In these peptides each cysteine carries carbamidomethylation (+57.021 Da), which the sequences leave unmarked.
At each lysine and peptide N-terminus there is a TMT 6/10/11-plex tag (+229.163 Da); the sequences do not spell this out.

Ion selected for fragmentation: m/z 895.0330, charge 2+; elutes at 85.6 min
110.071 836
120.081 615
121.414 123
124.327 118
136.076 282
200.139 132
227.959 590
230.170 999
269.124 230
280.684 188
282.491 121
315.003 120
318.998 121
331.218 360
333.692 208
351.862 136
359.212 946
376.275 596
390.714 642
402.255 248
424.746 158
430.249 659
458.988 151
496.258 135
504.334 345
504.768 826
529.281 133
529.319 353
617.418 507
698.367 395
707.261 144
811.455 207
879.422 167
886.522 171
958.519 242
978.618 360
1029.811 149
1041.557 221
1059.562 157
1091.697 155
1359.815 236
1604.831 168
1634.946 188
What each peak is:
whole tag 230.170
b1 359.212
b2 430.249
F immonium 120.081
y1 376.275
y3 617.418
b5 698.367
a1 331.218
y6 978.618
y2 504.334
a2 402.255
b7 958.519
y10 1359.815
PGN internal 269.124
b8-H2O 1041.557
b6 811.455
precursor-NH3^2 886.522
b8 1059.562
y7 1091.697
Proposed peptides:
  EAPGNLFTILQK 99%
Mods: only the fixed ones
Formula: C77[13C]8H139N17[15N]2O22
Calculated mass: 1788.0551 Da
Mass error: -2.0 ppm
Matched intensity: 55%
Taxon: Drosophila melanogaster
Residues the ladder does not order: P3-N5

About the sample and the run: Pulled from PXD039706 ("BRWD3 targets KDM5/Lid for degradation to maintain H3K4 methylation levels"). The biological source of the sample is Drosophila melanogaster. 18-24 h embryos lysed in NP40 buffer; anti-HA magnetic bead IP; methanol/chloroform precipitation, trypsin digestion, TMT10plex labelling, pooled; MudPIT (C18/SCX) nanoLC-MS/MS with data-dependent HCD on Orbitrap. Sample conditions: material: embryos; time: 18-24 h after egg laying; extract: anti-HA immunoprecipitation; mixed conditions: BRWD3-HA IP and Oregon-R control IP, 3 replicates each. Enzyme used for proteolysis: trypsin. Instrument: Orbitrap Fusion (fragmentation by HCD).